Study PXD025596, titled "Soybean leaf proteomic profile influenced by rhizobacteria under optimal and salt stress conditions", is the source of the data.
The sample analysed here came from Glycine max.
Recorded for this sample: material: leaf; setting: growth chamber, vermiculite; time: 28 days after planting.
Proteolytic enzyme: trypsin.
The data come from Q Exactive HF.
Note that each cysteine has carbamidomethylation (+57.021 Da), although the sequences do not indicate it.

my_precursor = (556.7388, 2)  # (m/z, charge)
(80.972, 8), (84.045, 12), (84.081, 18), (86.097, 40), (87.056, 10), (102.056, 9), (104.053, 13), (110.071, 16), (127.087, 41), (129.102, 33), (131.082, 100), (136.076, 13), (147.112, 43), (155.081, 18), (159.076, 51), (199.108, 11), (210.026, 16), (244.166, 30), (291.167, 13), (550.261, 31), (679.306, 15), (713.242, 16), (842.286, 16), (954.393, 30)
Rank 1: SASGMEMQGSK
P(correct): 0.99
Modified residues: none; Molecular formula: C42H73N13O18S2; Monoisotopic mass: 1111.4638 Da; Precursor mass error: -0.7 ppm; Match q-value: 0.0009; Protein match: MHD1 domain-containing protein (LOC100813299, I1M0N4); Measured neutral mass: 1111.463 Da; Residues the ladder does not order: S1-A2, S3-M5, M7-Q8, G9-S10
Explained peaks: 147.112 (y1) | 291.167 (y3) | 550.261 (y5) | 679.306 (y6) | 954.393 (y9) | 159.076 (b2) | 129.102 (y1-H2O) | 131.082 (a2) | 84.045 (imm(E-H2O)) | 84.081 (imm(K-NH3)) | 102.056 (imm(E)) | 104.053 (imm(M))